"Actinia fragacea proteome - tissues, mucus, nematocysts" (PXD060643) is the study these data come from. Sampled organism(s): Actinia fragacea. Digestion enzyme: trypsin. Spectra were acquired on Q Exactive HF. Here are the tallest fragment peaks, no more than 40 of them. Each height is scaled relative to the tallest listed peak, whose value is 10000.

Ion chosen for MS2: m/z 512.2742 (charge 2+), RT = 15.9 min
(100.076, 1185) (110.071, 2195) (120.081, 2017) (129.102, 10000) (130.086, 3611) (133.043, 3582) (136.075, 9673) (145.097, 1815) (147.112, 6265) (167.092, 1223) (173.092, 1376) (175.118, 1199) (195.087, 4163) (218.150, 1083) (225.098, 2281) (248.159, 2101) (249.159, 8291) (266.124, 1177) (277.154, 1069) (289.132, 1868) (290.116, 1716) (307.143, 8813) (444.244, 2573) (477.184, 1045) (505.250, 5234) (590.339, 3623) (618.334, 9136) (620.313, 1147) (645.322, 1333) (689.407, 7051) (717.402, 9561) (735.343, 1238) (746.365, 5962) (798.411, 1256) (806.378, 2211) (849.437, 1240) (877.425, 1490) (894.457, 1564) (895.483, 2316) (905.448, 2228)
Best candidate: RYANLVC(cam)K
Confidence in the match: good, 95%
Other possibilities: none
PTMs: carbamidomethylation on C7; Theoretical neutral mass: 1022.5331 Da; Precursor mass error: +0.7 ppm; Intensity explained: 61%; Bonds covered: 4 of 7; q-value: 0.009; Observed mass: 1022.534 Da; Stretches of unproven order: R1-N4
Identified fragments:
129.102 → y1-H2O
136.075 → imm Y
717.402 → b6
618.334 → b5
307.143 → y2
689.407 → a6
147.112 → y1
505.250 → b4
590.339 → a5
130.086 → y1-NH3
133.043 → imm C(cam)
289.132 → y2-H2O
290.116 → y2-NH3
877.425 → b7
849.437 → a7
Probable second peptide in the scan: ATEDTIVADKNC(cam)AK/3 at m/z 512.58, with b2 173.092, y2 218.150, y5 620.313, y6 735.343, y7 806.378, y8 905.448